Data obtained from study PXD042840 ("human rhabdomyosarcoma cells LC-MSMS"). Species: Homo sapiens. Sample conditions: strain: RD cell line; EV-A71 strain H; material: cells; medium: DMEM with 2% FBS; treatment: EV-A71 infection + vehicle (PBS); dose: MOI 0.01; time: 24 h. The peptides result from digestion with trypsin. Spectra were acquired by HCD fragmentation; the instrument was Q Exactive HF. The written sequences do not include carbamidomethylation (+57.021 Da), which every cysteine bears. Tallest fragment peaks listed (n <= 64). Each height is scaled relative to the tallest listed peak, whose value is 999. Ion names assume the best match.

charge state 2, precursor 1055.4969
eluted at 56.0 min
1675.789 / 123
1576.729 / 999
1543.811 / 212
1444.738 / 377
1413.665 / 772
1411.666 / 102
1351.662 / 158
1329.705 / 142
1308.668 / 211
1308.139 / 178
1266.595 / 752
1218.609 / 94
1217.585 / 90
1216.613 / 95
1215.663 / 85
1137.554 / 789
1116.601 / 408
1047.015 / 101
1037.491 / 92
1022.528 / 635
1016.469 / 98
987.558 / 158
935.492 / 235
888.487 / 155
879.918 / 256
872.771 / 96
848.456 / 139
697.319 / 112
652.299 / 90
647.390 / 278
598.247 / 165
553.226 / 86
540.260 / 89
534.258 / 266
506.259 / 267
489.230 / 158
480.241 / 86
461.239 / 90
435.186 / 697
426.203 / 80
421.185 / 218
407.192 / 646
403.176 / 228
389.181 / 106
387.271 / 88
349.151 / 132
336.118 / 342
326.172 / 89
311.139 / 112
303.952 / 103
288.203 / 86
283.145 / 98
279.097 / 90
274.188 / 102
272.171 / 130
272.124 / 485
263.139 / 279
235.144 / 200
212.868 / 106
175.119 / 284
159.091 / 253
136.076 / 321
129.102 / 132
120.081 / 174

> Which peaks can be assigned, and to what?
- 175.119: y1
- 274.188: y2
- 387.271: y3
- 647.390: y5
- 848.456: y7
- 935.492: y8
- 1022.528: y9
- 1137.554: y10
- 1266.595: y11
- 1413.665: y12
- 1576.729: y13
- 1675.789: y14
- 272.124: b3
- 435.186: b4
- 534.258: b5
- 697.319: b6
- 129.102: a2
- 407.192: a4
- 506.259: a5
- 235.144: int. YV-CO
- 263.139: int. YV
- 279.097: int. DY
- 283.145: int. YF-CO
- 311.139: int. YF
- 336.118: int. GDY
- 426.203: int. YVY
- 120.081: Imm-F
- 136.076: Imm-Y

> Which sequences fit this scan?
VGDYVYFEN(deam)SSSNPYLVR, probability 99%

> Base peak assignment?
The ion observed at m/z 1576.729 is y13. It represents the last 13 residues (YFENSSSNPYLVR), charge 1+.